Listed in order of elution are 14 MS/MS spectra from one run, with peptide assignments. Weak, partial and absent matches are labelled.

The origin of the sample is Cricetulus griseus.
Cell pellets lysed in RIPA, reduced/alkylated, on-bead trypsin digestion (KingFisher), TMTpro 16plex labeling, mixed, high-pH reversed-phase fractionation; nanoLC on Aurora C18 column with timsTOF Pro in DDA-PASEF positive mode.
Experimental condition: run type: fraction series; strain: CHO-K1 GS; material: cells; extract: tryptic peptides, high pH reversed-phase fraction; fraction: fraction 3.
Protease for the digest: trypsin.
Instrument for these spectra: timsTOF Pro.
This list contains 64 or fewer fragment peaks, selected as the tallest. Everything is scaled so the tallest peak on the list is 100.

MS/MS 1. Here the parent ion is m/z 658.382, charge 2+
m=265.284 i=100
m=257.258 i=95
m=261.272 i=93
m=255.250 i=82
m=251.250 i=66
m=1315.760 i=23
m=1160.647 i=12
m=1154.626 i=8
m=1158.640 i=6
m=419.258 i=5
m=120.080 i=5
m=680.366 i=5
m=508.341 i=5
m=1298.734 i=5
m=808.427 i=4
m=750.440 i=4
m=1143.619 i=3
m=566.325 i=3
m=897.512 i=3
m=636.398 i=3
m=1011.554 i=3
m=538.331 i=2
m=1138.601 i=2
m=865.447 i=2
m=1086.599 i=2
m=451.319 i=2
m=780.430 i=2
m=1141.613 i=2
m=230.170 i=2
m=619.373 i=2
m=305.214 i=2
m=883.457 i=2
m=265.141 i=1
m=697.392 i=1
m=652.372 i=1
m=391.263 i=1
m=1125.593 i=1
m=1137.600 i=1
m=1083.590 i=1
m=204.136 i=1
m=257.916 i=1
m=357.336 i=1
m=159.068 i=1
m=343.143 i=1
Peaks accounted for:
451.319	y1
508.341	y2
636.398	y4
750.440	y5
897.512	y6
419.258	b1
566.325	b2
680.366	b3
808.427	b5
865.447	b6
619.373	y4-NH3
391.263	a1
538.331	a2
652.372	a3
780.430	a5
1315.760	parent
120.080	immonium F
305.214	cleaved tag
Interpretation: [TMTpro]-NFNGAGK[TMTpro]
Chance of being right: 0.30
Not ruled out: [TMTpro]-NFGNAGK[TMTpro] - 0.15

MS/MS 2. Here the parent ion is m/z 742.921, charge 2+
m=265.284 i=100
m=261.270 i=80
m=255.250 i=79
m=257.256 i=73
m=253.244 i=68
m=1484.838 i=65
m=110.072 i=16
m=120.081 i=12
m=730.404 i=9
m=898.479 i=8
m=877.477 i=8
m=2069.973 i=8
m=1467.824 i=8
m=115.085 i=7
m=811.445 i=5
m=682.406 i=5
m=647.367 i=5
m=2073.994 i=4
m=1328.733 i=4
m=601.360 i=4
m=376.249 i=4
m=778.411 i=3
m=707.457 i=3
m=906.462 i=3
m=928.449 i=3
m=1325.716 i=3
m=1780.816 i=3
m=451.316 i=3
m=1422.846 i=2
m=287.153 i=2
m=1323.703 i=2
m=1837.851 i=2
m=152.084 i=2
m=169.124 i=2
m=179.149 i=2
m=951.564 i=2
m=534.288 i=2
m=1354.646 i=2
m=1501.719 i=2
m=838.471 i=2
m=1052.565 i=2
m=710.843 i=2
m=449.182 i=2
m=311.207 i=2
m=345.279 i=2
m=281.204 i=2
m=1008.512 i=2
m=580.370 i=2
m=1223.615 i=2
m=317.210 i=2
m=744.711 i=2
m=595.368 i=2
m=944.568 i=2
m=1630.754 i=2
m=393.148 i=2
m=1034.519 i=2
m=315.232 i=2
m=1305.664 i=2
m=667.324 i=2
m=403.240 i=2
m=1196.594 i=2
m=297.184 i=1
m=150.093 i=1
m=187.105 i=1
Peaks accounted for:
451.316	y1
838.471	y4
951.564	y5
534.288	b2
647.367	b3
778.411	b4
906.462	b5
1034.519	b6
1484.838	parent
Interpretation: [TMTpro]-DNLMQQK[TMTpro]
Chance of being right: 0.55

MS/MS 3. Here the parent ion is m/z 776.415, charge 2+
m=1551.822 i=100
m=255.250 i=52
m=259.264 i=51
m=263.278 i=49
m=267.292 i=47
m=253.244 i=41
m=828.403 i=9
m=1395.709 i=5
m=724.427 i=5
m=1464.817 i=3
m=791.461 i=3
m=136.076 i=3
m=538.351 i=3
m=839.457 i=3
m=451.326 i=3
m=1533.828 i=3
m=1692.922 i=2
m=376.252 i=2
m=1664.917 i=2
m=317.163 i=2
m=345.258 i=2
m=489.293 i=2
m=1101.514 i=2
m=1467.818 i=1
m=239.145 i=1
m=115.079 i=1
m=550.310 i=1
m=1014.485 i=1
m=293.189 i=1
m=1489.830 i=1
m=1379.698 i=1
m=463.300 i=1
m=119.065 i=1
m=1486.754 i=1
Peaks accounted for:
538.351	y2
724.427	y3
839.457	y4
376.252	b1
550.310	b3
828.403	b5
1014.485	b6
1101.514	b7
1551.822	parent
136.076	immonium Y
Interpretation: [TMTpro]-ASSYDWSK[TMTpro]
Chance of being right: 0.90

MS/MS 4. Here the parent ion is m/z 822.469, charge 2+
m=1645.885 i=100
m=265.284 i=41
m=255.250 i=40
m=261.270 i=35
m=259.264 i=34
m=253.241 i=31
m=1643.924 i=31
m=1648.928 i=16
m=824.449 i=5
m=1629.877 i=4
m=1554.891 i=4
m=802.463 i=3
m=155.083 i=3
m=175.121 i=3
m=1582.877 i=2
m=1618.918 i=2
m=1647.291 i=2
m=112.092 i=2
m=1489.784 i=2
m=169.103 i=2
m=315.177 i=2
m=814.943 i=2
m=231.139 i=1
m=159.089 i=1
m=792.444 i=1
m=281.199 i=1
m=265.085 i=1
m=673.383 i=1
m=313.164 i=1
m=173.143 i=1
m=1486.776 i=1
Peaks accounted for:
1643.924	parent
Interpretation: [TMTpro]-SAC[Carbamidomethyl]QLESLK[TMTpro]
Chance of being right: 0.60
Not ruled out: [TMTpro]-ARAGYLTTPHPR - 0.15

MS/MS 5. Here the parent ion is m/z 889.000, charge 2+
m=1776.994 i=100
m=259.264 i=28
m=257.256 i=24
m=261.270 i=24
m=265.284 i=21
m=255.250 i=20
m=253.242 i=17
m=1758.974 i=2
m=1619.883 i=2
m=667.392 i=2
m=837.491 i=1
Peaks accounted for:
667.392	y3
837.491	y5
1776.994	parent
Interpretation: [TMTpro]-ISSFNSAVESK[TMTpro]
Chance of being right: 0.60

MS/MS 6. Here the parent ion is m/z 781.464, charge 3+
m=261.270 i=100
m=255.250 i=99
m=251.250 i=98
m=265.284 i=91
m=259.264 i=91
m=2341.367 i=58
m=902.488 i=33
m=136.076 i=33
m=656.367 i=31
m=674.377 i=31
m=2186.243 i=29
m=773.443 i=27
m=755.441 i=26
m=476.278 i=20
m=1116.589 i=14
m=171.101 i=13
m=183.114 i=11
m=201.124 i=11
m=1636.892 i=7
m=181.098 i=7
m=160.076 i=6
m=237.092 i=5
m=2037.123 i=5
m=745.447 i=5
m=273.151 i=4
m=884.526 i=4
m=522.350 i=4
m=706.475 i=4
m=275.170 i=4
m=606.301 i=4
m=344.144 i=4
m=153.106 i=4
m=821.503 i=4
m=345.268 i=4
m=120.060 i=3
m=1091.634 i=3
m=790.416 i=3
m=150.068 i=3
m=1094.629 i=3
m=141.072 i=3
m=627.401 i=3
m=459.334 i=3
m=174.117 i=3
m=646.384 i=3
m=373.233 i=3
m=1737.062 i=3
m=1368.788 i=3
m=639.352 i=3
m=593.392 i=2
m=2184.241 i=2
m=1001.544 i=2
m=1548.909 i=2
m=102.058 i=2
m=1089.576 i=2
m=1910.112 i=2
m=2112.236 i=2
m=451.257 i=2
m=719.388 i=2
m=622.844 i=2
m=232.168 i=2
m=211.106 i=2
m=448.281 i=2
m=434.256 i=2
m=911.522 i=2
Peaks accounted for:
522.350	y2
593.392	y3
706.475	y4
821.503	y5
627.401	y6^2
1737.062	y11
434.256	b1
606.301	b3
719.388	b4
790.416	b5
1089.576	b8
1636.892	b10
902.488	b12-NH3^2
Interpretation: [TMTpro]-EGDLALADK[TMTpro]DLAAK[TMTpro]
Chance of being right: 0.90

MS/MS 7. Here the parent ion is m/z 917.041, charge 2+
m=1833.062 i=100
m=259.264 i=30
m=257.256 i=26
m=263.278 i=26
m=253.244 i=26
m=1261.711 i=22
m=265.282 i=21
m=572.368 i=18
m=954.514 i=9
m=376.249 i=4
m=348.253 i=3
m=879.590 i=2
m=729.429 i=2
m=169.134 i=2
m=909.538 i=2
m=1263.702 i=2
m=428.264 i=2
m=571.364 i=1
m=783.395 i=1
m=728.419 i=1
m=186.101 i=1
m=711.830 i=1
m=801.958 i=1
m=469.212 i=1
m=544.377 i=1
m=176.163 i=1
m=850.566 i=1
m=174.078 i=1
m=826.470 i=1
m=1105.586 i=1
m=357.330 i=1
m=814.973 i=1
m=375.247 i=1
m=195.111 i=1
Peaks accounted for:
728.419	y4
954.514	y6
1261.711	y9
376.249	b1
572.368	b3
348.253	a1
544.377	a3
1833.062	parent
Interpretation: [TMTpro]-APVPPLPEYGGK[TMTpro]
Chance of being right: 0.70

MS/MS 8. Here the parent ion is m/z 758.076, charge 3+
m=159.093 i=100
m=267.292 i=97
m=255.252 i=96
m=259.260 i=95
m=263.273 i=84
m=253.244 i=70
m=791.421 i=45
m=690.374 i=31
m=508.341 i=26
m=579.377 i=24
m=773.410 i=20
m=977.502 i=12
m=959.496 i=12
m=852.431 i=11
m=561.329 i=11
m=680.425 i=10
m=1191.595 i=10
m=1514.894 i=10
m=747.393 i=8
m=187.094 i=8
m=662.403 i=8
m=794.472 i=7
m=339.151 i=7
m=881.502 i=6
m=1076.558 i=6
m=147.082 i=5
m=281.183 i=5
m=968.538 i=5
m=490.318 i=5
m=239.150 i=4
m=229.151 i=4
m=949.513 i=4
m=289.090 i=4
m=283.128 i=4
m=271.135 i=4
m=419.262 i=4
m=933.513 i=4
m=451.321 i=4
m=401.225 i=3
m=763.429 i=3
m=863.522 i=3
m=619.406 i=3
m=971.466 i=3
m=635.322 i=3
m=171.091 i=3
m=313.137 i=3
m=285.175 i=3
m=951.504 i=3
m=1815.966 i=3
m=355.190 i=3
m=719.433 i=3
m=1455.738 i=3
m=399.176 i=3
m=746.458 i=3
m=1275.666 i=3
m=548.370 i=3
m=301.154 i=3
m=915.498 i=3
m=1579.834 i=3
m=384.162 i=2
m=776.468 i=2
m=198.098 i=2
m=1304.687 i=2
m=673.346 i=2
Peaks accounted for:
451.321	y1
508.341	y2
579.377	y3
680.425	y4
794.472	y5
881.502	y6
968.538	y7
419.262	b1
561.329	b3
690.374	b4
791.421	b5
977.502	b6
1076.558	b7
1191.595	b8
1304.687	b9
776.468	y5-H2O
951.504	y7-NH3
673.346	b4-NH3
773.410	b5-H2O
959.496	b6-H2O
763.429	a5
159.093	immonium W
Interpretation: [TMTpro]-NAAETWVDISSNTAGK[TMTpro]
Chance of being right: 0.99

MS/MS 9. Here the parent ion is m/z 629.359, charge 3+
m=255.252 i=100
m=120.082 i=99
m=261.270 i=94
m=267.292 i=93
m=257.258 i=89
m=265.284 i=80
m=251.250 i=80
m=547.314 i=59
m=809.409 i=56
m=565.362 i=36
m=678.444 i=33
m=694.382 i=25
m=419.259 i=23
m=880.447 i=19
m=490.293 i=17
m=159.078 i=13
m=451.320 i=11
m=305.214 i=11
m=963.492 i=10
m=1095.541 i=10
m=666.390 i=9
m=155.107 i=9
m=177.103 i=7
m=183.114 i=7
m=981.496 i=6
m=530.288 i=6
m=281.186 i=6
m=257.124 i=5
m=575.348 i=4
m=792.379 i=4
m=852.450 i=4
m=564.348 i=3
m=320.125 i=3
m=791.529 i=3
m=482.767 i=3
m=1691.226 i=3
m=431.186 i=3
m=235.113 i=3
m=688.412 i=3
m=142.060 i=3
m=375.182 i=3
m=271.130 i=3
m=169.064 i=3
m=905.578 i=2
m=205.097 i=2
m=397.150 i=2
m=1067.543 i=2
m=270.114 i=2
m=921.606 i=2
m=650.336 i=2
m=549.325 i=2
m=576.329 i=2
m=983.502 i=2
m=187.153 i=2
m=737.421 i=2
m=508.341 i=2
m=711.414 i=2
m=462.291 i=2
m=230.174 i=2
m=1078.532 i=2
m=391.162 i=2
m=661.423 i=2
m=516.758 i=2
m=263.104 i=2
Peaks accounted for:
451.320	y1
565.362	y2
678.444	y3
791.529	y4
905.578	y5
419.259	b1
490.293	b2
547.314	b3
694.382	b4
809.409	b5
880.447	b6
981.496	b7
1095.541	b8
661.423	y3-NH3
530.288	b3-NH3
792.379	b5-NH3
963.492	b7-H2O
666.390	a4
852.450	a6
1067.543	a8
320.125	internal GFD
391.162	internal AGFD
120.082	immonium F
305.214	cleaved tag
Interpretation: [TMTpro]-NAGFDATNILNK[TMTpro]
Chance of being right: 0.99

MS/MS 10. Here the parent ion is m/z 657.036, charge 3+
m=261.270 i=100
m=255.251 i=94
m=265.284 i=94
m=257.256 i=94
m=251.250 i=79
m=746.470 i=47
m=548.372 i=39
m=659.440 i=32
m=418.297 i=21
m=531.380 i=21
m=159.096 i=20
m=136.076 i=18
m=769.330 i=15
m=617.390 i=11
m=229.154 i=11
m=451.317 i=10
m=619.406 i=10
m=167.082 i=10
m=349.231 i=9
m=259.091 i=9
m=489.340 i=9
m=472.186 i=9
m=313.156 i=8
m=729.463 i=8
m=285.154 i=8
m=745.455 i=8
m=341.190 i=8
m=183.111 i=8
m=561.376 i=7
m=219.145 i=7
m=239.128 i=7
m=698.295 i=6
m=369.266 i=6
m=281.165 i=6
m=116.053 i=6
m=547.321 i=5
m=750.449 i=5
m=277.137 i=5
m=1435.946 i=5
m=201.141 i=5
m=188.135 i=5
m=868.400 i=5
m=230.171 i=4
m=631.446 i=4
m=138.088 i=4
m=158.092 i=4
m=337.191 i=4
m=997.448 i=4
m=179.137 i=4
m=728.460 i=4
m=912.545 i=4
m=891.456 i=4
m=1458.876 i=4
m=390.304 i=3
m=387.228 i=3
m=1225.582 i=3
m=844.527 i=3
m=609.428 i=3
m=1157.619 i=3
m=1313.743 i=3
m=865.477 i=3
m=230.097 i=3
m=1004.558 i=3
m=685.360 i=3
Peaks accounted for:
451.317	y1
548.372	y2
619.406	y3
750.449	y4
865.477	y5
418.297	b1
531.380	b2
659.440	b3
746.470	b4
728.460	b4-H2O
390.304	a1
631.446	a3
472.186	internal PC[Carbamidomethyl]VD
729.463	b4-H2O isotope
Interpretation: [TMTpro]-LLQSPC[Carbamidomethyl]VDMAPK[TMTpro] with an M+2 precursor
Chance of being right: 0.99

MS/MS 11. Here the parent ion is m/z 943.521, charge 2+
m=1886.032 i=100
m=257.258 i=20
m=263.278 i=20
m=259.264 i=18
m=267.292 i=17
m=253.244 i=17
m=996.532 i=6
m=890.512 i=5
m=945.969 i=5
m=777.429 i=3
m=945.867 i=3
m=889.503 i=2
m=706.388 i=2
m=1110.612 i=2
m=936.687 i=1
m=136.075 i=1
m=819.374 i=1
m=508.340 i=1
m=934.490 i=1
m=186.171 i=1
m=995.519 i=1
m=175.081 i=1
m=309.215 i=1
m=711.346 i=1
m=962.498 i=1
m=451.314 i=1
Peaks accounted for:
451.314	y1
508.340	y2
996.532	y6
706.388	b3
777.429	b4
890.512	b5
1886.032	parent
Interpretation: [TMTpro]-C[Carbamidomethyl]IQALPEFDGK[TMTpro]
Chance of being right: 0.90

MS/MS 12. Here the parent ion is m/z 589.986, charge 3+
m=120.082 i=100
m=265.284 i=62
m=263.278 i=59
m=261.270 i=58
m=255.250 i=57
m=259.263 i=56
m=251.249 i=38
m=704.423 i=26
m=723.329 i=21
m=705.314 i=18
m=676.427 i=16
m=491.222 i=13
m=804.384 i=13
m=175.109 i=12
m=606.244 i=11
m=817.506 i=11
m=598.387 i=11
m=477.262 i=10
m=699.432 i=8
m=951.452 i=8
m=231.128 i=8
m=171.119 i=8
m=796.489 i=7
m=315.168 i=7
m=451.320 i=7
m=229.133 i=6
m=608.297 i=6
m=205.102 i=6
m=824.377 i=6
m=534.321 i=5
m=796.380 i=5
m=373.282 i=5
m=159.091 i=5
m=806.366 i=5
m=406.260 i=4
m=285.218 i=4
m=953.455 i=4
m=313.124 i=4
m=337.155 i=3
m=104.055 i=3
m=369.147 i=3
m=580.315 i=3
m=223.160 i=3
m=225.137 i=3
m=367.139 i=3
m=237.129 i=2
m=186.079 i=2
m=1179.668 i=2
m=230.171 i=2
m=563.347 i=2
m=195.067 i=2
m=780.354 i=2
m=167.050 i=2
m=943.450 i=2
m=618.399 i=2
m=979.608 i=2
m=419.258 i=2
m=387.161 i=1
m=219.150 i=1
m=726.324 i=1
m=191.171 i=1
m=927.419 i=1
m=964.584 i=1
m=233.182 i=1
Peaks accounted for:
451.320	y1
598.387	y2
699.432	y3
796.489	y4
580.315	y7^2
477.262	b2
608.297	b3
723.329	b4
824.377	b5
705.314	b4-H2O
806.366	b5-H2O
796.380	a5
104.055	immonium M
120.082	immonium F
Interpretation: [TMTpro]-GDMDTFPTFK[TMTpro] with an M+1 precursor
Chance of being right: 0.90

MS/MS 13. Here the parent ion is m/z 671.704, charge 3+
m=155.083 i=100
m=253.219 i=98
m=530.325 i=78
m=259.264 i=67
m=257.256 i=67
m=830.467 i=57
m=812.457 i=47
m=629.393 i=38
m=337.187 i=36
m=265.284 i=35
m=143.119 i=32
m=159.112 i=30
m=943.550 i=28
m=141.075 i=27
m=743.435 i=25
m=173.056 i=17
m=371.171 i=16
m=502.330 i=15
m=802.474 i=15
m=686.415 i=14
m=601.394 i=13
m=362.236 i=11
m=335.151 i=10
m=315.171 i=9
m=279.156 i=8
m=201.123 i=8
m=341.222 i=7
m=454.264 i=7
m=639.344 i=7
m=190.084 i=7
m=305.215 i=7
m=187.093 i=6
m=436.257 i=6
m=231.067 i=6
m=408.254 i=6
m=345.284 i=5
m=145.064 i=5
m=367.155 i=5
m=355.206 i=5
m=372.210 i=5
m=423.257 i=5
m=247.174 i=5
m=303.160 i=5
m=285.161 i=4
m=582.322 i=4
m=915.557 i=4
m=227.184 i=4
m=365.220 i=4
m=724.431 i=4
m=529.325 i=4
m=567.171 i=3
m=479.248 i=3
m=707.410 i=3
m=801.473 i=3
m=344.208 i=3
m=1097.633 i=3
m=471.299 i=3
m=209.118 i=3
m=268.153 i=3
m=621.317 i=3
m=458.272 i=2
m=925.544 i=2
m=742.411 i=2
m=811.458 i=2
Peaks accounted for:
190.084	y2
362.236	b1
530.325	b3
629.393	b4
686.415	b5
743.435	b6
830.467	b7
943.550	b8
1097.633	b10
173.056	y2-NH3
812.457	b7-H2O
925.544	b8-H2O
502.330	a3
601.394	a4
802.474	a7
915.557	a8
454.264	internal PGISV
582.322	internal PGISVQ
305.215	cleaved tag
Interpretation: [TMTpro]-GPAVGGSLPGISVQGLEGN
Chance of being right: 0.99

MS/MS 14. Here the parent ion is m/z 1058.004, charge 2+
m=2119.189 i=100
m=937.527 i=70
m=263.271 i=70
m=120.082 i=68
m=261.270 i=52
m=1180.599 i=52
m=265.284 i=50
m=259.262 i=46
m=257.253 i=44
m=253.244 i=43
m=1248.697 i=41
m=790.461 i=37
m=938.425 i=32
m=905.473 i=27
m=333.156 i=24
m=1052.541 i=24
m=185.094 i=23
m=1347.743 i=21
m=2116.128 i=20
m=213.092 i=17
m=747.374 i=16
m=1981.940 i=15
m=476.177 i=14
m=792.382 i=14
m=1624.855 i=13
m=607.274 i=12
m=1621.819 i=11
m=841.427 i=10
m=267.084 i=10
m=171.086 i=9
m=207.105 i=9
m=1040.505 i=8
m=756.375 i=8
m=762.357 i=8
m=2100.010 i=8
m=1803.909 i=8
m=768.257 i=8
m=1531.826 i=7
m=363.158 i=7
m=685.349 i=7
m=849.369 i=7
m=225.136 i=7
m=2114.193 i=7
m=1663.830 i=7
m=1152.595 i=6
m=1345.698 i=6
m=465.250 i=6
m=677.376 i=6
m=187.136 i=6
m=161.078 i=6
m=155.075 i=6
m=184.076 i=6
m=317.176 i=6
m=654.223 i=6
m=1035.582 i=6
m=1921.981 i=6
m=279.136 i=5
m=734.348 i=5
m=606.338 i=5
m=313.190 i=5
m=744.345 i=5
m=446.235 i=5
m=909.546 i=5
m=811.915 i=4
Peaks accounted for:
654.223	y5
768.257	y6
606.338	b3
677.376	b4
790.461	b5
937.527	b6
1347.743	b10
1621.819	b12
1981.940	b15
476.177	y4-H2O
120.082	immonium F
Interpretation: [TMTpro]-DVSALFPDVVNC[Carbamidomethyl]MQTD
Chance of being right: 0.99